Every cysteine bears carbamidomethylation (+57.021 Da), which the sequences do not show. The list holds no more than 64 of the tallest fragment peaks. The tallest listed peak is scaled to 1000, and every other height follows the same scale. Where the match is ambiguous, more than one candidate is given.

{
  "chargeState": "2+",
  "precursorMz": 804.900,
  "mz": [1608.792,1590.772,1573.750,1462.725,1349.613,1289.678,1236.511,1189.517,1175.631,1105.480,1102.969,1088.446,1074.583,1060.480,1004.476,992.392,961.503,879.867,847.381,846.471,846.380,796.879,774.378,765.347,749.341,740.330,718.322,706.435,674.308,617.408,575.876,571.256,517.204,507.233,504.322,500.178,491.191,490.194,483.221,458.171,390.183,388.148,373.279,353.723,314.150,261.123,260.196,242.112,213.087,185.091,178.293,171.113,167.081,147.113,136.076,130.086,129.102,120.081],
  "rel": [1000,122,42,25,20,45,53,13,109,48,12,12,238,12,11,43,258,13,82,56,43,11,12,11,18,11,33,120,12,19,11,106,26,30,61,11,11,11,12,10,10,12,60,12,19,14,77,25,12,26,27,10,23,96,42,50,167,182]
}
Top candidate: unidentified
Precursor neutral mass: 1607.785 Da

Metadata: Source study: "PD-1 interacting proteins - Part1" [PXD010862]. Organism(s): Mus musculus. Conditions of this sample: material: CD4+ effector T cells; extract: Strep-Tactin affinity purification of PD-1 complexes. The protease here was trypsin. The instrument in this experiment was Orbitrap Fusion Lumos. These are deconvoluted peaks, so an ion of higher charge, the precursor included, can appear at its 1+ m/z.